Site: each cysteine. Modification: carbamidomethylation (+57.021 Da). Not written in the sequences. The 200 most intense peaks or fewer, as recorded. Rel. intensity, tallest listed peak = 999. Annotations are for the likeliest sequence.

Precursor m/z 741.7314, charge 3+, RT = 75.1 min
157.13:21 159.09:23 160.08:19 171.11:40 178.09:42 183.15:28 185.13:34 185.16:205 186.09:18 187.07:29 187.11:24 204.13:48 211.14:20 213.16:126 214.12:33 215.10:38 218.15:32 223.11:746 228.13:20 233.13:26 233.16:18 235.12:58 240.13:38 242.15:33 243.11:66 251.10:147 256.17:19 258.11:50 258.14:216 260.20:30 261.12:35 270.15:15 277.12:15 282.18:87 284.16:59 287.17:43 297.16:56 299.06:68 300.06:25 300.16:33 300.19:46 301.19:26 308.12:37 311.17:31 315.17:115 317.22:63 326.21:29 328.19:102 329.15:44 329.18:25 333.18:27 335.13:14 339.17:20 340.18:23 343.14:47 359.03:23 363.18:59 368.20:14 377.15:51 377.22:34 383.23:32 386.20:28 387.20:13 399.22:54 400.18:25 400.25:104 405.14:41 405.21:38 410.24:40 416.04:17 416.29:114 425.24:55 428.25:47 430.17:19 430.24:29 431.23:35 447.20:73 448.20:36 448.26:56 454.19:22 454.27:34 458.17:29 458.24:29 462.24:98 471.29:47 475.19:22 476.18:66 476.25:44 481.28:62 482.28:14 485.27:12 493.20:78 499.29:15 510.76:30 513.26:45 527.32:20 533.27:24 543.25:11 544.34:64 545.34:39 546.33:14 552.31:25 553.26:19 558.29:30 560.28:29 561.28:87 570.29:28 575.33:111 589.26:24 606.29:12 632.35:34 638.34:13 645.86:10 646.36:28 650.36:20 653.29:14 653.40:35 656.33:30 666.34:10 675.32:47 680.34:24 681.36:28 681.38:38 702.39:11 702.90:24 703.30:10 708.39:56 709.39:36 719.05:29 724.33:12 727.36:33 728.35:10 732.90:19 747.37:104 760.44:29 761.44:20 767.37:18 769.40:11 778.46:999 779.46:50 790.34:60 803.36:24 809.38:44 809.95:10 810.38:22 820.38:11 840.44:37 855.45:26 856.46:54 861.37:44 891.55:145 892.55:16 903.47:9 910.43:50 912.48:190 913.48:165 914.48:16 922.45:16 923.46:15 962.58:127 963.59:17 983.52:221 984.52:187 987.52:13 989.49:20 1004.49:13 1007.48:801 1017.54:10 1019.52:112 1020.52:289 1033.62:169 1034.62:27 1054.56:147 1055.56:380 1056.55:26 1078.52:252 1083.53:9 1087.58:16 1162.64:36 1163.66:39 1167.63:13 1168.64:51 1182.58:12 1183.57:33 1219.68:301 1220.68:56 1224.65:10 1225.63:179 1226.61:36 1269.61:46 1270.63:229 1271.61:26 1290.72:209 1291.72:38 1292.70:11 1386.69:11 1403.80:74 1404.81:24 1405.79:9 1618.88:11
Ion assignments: 187.11: y2-NH3 | 204.13: y2 | 223.11: a2 | 242.15: internal LAG | 243.11: internal GNA | 251.10: b2 | 256.17: internal AAI | 258.11: internal AGE | 282.18: internal AIP | 300.16: internal ALD | 300.19: y3-NH3 | 308.12: b3 | 317.22: y3 | 328.19: internal LDV | 329.15: internal AGEA | 335.13: internal YGN | 363.18: internal PHQ | 399.22: internal ALDV | 405.14: b4-NH3 | 416.29: y4 | 462.24: internal PHQV | 475.19: b5-H2O | 476.18: b5-NH3 | 493.20: b5 | 527.32: y5-NH3 | 544.34: y5 | 575.33: internal PHQVL | 589.26: b6-NH3 | 606.29: b6 | 632.35: internal PHQVLG | 645.86: y13++ | 702.39: y14++ | 703.30: b7-H2O | 761.44: y7-NH3 | 778.46: y7 | 779.46: y7 13C | 803.36: b8-NH3 | 820.38: b8 | 840.44: b17++ | 891.55: y8 | 892.55: y8 13C | 962.58: y9 | 963.59: y9 13C | 1004.49: b10 | 1033.62: y10 | 1034.62: y10 13C | 1162.64: y11 | 1219.68: y12 | 1220.68: y12 13C | 1290.72: y13 | 1291.72: y13 13C | 1403.80: y14 | 1404.81: y14 13C
Candidates, best first:
* SYGNALDVLAGEAAIPHQVLGK, 0.99
Monoisotopic mass: 2222.1695 Da
Precursor mass error: +1.3 ppm
Explained intensity: 38%
Cleavages seen: 16 of 21
Protein match: Uncharacterized protein (SMACR_00751, A0A8S8ZXP0)

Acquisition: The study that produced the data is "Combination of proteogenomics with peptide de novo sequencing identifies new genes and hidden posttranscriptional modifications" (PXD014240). The analysed material came from Sordaria macrospora. Conditions of this sample: strain: R19027 (wild type); genotype: wild type; genome: PRJNA391581; material: mycelium; time: 7 days; medium: BMM liquid medium; method: trypsin digestion, pH 8. Proteins were digested with trypsin.